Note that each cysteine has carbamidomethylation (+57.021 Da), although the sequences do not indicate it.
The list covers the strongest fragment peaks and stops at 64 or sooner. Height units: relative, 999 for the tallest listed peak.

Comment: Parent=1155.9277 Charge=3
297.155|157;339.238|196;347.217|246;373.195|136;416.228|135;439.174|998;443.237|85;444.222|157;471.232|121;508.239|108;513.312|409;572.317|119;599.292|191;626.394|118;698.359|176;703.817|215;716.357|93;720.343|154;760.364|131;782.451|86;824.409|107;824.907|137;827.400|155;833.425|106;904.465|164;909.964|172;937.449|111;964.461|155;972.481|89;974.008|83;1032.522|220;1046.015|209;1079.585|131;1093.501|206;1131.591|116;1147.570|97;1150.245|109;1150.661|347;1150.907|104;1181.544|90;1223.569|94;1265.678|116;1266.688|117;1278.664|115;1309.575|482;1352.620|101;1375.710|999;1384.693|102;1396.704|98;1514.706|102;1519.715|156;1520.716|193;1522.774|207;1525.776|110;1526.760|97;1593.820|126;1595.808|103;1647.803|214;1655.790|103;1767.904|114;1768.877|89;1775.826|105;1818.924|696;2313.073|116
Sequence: YVAHQVEHESEPLKPGAAFPFVQALMNVNSR - probable, 90%
Molecular formula: C156H237N43O45S
Precursor mass error: +9.0 ppm
Share of listed intensity explained: 59%
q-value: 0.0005
Protein: 5'-nucleotidase, cytosolic IB b (LOC115574610, A0A671Y2P5)
Residues: 108-138
Protein's organism: Sparus aurata
Observed mass: 3464.761 Da
Matched peaks: int PGAA (297.155); int PLK (339.238); a(4)+ (443.237); y(8)-NH3++ (444.222); b(4)+ (471.232); b(5)+ (599.292); b(6)+ (698.359); b(12)++ (703.817); y(6)+ (720.343); b(13)++ (760.364); b(14)++ (824.409); b(14)++ M+1 (824.907); b(7)+ (827.400); y(7)+ (833.425); y(8)+ (904.465); y(17)++ (909.964); b(8)+ (964.461); b(18)++ (972.481); y(18)++ (974.008); y(9)+ (1032.522); b(19)++ (1046.015); b(9)+ (1093.501); y(10)+ (1131.591); p-NH3+++ (1150.245); y(11)+ (1278.664); b(11)+ (1309.575); y(12)+ (1375.710); y(25)++ (1384.693); b(13)+ (1519.715); b(13)+ M+1 (1520.716); y(13)+ (1522.774); y(14)+ (1593.820); b(14)+ (1647.803); y(17)+ (1818.924)

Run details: Taxonomy: Sparus aurata. The sample: material: skin mucus; treatment: hypoxia. Protease used: trypsin. The peptides were measured on Q Exactive.